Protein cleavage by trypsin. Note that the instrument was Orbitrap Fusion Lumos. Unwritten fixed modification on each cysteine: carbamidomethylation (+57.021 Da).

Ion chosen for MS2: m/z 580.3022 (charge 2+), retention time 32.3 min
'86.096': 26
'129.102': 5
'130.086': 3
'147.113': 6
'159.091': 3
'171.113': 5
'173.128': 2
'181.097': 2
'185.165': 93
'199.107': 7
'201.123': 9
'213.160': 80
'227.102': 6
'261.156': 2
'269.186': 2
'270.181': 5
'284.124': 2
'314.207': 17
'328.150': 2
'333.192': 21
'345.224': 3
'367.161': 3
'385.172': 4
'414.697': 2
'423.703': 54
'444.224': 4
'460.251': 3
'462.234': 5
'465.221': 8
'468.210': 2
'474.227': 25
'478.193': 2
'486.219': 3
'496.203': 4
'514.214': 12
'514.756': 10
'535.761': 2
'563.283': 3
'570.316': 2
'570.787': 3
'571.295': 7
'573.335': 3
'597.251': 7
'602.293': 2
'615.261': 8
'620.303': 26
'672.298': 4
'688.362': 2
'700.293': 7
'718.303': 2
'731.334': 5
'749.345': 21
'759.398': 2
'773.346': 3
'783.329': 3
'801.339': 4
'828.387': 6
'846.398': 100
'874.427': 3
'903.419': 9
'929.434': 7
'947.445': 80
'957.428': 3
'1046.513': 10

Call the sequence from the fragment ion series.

Precursor m/z 580.3022 at 2+ works out to 1158.590 Da neutral mass.

y series read C-terminus first; origin at water plus a proton (19.018):
y1 147.113: +128.095 = K
y2 333.192: +186.079 = W
y3 462.234: +129.042 = E
y4 563.283: +101.049 = T
y5 620.303: +57.020 = G
y6 749.345: +129.042 = E
y7 846.398: +97.053 = P
y8 947.445: +101.047 = T
y9 1046.513: +99.068 = V
From the final y ion to the whole peptide (MH+): 113.08 = L/I

Take a proton (1.007) as the start and read the b series from the N-terminus:
b2 213.160: +212.153 = a gap (could be L/I + V, in either order)
b3 314.207: +101.047 = T

The peptide IVTPEGTEWK is the match, with a theoretical mass of 1158.592 Da. Telling L from I takes more than these masses.

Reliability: 99%
Fragment ions: 86.096 is imm. L/I, 129.102 is y1-H2O, 130.086 is y1-NH3, 147.113 is y1, 159.091 is imm. W, 171.113 is internal TP-CO, 173.128 is internal VT-CO, 181.097 is internal TP-H2O, 185.165 is a2, 199.107 is internal TP, 201.123 is internal VT, 213.160 is b2, 227.102 is internal PE, 284.124 is internal PEG, 314.207 is b3, 328.150 is internal TPE, 333.192 is y2, 385.172 is internal TPEG, 414.697 is y7-H2O^2, 423.703 is y7^2, 444.224 is y3-H2O, 462.234 is y3, 465.221 is y8-H2O^2, 474.227 is y8^2, 514.214 is internal PEGTE, 514.756 is y9-H2O^2, 563.283 is y4, 571.295 is precursor-H2O^2, 602.293 is y5-H2O, 620.303 is y5, 700.293 is internal PEGTEW, 731.334 is y6-H2O, 749.345 is y6, 828.387 is y7-H2O, 846.398 is y7, 929.434 is y8-H2O, 947.445 is y8, 1046.513 is y9